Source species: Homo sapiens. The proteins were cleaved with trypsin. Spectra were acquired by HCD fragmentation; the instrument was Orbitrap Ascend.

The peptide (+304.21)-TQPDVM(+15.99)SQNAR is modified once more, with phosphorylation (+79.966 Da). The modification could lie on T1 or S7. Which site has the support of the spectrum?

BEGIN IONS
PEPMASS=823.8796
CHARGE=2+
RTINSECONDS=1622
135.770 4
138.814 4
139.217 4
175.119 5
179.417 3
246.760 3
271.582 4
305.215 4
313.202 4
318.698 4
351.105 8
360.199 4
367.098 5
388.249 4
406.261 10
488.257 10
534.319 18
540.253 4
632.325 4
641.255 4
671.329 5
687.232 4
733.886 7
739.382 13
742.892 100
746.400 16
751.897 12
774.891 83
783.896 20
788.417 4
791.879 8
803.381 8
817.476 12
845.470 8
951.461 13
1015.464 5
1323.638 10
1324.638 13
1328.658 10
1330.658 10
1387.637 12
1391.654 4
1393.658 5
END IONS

The site is S7: (+304.21)-TQPDVM(+15.99)S(+79.97)QNAR. For b1 at 406.261, b2 at 534.319 and b4 at 746.400, S7 gives a match and placement on T1 gives none.

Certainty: 99%
Fragment ions: y1 (175.119), whole tag (305.215), y3 (360.199), b1 (406.261), y4 (488.257), b2 (534.319), b4 (746.400), parent-H3PO4^2 (774.891), parent-CH4SO^2 (791.879), y7-H3PO4 (803.381), a5 (817.476), b5 (845.470), y9-H3PO4 (1015.464)